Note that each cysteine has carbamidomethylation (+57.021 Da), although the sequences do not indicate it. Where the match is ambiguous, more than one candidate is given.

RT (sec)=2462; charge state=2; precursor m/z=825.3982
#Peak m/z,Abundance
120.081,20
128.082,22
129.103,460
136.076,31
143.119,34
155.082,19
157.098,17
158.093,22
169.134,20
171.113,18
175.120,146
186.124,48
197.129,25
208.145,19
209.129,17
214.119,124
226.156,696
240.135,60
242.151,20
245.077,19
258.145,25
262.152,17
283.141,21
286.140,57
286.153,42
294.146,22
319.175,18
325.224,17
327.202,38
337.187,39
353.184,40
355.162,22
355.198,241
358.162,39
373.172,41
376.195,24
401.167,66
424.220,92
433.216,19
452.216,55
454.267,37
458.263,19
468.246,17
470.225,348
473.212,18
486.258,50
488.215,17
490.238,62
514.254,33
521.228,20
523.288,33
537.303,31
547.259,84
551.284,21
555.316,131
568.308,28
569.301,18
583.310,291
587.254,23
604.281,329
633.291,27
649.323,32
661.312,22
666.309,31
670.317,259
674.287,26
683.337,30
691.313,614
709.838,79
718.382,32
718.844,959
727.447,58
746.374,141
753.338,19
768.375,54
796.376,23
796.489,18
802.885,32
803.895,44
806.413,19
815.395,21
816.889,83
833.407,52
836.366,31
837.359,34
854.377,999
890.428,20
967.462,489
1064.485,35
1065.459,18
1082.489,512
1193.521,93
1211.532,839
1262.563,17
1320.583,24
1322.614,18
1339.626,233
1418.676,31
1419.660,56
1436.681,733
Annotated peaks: 175.120 [y1], 262.152 [y2], 319.175 [y3], 376.195 [y4], 433.216 [y5], 490.238 [y6], 547.259 [y7], 604.281 [y8], 691.313 [y9], 854.377 [y10], 967.462 [y11], 1082.489 [y12], 1211.532 [y13], 1339.626 [y14], 670.317 [y14(2+)], 1436.681 [y15], 718.844 [y15(2+)], 768.375 [y16(2+)], 214.119 [b2], 568.308 [b5], 683.337 [b6], 158.093 [y1-17], 473.212 [y6-17], 587.254 [y8-17], 674.287 [y9-17], 836.366 [y10-18], 1064.485 [y12-18], 1065.459 [y12-17], 1193.521 [y13-18], 661.312 [y14-18(2+)], 1418.676 [y15-18], 1419.660 [y15-17], 709.838 [y15-18(2+)], 551.284 [b5-17], 186.124 [a2], 816.889 [p-17(2+)], 169.134 [int(VP-28)], 197.129 [int(VP)], 226.156 [int(PK)], 240.135 [int(KE-18)], 245.077 [int(ED)], 258.145 [int(KE)], 325.224 [int(VPK)], 337.187 [int(PKE-18)], 355.162 [int(KED-18)], 355.198 [int(PKE)], 358.162 [int(EDI)], 373.172 [int(KED)], 454.267 [int(VPKE)], 470.225 [int(PKED)], 486.258 [int(KEDI)], 521.228 [int(EDIY)], 583.310 [int(PKEDI)], 746.374 [int(PKEDIY)], 136.076 [Y immonium]
Top candidate: (carb)-AVPKEDIYSGGGGGGSR
Assignment confidence: 0.99
PTMs: carbamylation on the N-terminus | Mass error: +0.8 ppm | Matched intensity: 83% | Measured neutral mass: 1648.782 Da | Order taken from the database: none

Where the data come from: Sample organism: Homo sapiens. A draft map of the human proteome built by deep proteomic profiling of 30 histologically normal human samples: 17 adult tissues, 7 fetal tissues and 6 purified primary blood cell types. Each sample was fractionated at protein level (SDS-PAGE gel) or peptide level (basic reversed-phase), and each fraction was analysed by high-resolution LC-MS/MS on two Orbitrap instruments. Conditions of this sample: clinical group: histologically normal; time: fetal; material: heart; extract: basic reversed-phase peptide fractionation; method: basic reversed-phase fractionation, LTQ Orbitrap Elite; fraction: 05. Protein cleavage by trypsin. For these spectra the fragmentation method was HCD.